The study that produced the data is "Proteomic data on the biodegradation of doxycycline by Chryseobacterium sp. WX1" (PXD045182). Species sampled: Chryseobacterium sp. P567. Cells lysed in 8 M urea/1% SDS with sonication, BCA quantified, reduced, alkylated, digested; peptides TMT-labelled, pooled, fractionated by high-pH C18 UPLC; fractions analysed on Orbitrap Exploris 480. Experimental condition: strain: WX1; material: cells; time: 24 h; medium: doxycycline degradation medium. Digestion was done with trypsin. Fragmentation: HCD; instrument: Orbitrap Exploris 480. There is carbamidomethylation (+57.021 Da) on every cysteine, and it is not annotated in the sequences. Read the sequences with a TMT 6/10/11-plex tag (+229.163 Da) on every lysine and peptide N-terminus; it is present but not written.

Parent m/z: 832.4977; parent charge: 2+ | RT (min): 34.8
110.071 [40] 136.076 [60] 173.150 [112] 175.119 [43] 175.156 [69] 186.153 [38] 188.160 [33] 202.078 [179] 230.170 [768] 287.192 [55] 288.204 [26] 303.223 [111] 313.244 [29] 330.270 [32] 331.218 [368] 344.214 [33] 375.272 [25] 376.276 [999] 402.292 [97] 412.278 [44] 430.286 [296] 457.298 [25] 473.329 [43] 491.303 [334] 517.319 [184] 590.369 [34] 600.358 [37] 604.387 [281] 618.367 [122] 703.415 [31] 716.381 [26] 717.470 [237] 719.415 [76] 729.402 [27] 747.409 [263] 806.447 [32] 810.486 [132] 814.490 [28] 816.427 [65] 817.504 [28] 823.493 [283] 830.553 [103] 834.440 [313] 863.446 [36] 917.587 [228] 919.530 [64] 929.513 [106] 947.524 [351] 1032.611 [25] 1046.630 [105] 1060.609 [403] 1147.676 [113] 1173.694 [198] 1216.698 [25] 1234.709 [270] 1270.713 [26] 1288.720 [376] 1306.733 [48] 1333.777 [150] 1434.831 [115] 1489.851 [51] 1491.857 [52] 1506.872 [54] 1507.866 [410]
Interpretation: TVSTESLLIDK
Chance of being right: 99%
Modifications: only the fixed ones
Error: -0.1 ppm
Explained intensity: 80%
Termini: one end was not made by the enzyme
Order not shown by the fragments: none
Peak identities: y1 376.276, tag ion 230.170, b8 1060.609, b10 1288.720, b1 331.218, b7 947.524, y2 491.303, b6 834.440, b2 430.286, parent-H2O 2+ 823.493, y3 604.387, y9 1234.709, b5 747.409, y4 717.470, y6 917.587, b9 1173.694, b3 517.319, y10 1333.777, b4 618.367, y8 1147.676, a1 303.223, b7-H2O 929.513, y7 1046.630, y5 830.553, a2 402.292, a5 719.415, b6-H2O 816.427, a7 919.530, b2-H2O 412.278, b4-H2O 600.358, a4 590.369, a6 806.447, b5-H2O 729.402, b10-H2O 1270.713, y9-H2O 1216.698, a8 1032.611